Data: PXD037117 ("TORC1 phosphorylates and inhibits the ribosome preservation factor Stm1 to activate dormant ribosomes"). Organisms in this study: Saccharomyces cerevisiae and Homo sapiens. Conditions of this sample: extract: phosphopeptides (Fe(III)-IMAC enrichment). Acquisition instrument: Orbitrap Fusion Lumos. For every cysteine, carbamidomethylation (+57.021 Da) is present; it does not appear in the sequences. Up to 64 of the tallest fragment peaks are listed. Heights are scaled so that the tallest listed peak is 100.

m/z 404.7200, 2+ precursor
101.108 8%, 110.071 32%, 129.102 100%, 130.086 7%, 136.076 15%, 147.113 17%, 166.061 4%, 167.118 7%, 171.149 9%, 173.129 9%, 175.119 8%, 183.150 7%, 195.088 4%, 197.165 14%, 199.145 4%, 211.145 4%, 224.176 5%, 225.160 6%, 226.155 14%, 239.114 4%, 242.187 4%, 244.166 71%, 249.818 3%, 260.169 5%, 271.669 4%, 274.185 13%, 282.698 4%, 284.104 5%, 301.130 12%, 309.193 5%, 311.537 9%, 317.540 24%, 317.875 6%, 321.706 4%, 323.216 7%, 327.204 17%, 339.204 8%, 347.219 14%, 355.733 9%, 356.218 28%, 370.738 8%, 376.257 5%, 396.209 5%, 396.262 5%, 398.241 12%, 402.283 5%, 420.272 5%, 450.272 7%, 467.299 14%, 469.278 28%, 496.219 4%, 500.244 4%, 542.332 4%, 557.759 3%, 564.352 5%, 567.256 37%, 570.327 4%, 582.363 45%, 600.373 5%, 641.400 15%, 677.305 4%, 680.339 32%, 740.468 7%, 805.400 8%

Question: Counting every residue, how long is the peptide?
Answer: 7 amino acid residues.

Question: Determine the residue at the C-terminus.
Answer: Lysine, K.

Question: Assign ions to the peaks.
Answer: 147.113 -> y(1) | 244.166 -> y(2) | 496.219 -> y(4) | 567.256 -> y(5) | 680.339 -> y(6) | 242.187 -> b(2) | 129.102 -> y(1)-H2O | 130.086 -> y(1)-NH3 | 226.155 -> y(2)-H2O | 327.204 -> y(3)-H3PO4 | 398.241 -> y(4)-H3PO4 | 469.278 -> y(5)-H3PO4 | 582.363 -> y(6)-H3PO4 | 224.176 -> b(2)-H2O | 225.160 -> b(2)-NH3 | 467.299 -> b(5)-H3PO4 | 564.352 -> b(6)-H3PO4 | 101.108 -> a(1) | 355.733 -> prec-H3PO4 2+ | 396.209 -> prec-NH3 2+

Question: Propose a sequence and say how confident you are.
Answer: KLAAT(ph)PK, probability 99%

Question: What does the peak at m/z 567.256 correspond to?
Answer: For m/z 567.256, the assignment is y(5): the last 5 residues (AATPK), charge 1+.

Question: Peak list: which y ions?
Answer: y1, y2, y4, y5 and y6.